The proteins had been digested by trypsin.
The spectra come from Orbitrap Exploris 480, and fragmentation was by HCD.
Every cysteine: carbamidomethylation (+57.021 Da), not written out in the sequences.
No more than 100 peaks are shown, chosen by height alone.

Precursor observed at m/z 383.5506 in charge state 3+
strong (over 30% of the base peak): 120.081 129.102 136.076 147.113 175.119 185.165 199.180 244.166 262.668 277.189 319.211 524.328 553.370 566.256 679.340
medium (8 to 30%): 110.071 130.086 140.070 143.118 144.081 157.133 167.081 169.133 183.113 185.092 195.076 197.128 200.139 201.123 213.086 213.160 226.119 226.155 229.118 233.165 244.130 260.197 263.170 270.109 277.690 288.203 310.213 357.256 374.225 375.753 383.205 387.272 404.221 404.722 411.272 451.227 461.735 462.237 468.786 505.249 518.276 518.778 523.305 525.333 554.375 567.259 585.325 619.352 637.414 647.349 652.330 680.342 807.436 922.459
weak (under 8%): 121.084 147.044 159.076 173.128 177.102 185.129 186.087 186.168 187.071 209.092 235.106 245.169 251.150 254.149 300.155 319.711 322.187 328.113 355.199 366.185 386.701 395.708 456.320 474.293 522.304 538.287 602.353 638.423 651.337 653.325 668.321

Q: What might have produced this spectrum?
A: LLDKIDFER - probable

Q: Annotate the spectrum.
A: y1 = 175.119, y3 = 451.227, y3^2 = 226.119, y4 = 566.256, y5 = 679.340, y6 = 807.436, y6^2 = 404.221, y7 = 922.459, y7^2 = 461.735, y8^2 = 518.276, y6-NH3^2 = 395.708, a2 = 199.180, F immonium = 120.081, F immonium 13C = 121.084, y6^2 13C = 404.722, y7^2 13C = 462.237, y8^2 13C = 518.778, y4 13C = 567.259, y5 13C = 680.342

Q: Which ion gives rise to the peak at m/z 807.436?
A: Peak m/z 807.436 -> y6: the last 6 residues (KIDFER), charge 1+.

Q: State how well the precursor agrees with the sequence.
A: Calculated m/z: 383.5485; error: +5.4 ppm.

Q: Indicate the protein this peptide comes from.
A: Fructose-1,6-bisphosphatase class 3 (fbp, A0A6N2RNE4, Bacteroides intestinalis), residues 342 to 350.